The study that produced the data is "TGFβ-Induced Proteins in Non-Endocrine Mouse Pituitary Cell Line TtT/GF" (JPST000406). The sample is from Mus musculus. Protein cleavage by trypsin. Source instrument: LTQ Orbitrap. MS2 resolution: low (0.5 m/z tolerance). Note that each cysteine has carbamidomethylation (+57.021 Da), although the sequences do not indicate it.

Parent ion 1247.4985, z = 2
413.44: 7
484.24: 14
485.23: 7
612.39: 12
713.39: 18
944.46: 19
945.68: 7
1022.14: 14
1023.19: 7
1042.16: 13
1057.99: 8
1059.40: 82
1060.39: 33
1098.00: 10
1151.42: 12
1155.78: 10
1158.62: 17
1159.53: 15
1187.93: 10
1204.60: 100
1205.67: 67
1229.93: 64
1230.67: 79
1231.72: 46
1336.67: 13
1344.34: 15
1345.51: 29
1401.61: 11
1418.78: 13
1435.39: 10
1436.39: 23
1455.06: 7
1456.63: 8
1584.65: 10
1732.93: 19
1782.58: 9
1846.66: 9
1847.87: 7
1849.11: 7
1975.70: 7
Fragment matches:
413.44: y3+
484.24: y4+
612.39: y5+
713.39: y6+
944.46: y8+
1059.40: y9+
1158.62: y10+
1229.93: y11+
1344.34: y12+
1846.66: y16+
1975.70: y17+
1022.14: b9+
1336.67: b12+
1435.39: b13+
1023.19: b9+ 13C
1060.39: y9+ 13C
1159.53: y10+ 13C
Proposed peptide: NADMSEDMQQDAVDCATQAMEK[+6.0201]
Certainty: 99%
Mods: a heavy SILAC label on K22; Monoisotopic mass: 2492.9860 Da; Matched intensity: 41%; Backbone bonds with an ion: 12 of 21; Protein match: Dynein light chain 2, cytoplasmic (Dynll2, Q9D0M5); Neutral mass: 2492.982 Da; Residues whose order the peaks leave open: N1-S5, D7-Q9, C15-A16, M20-K22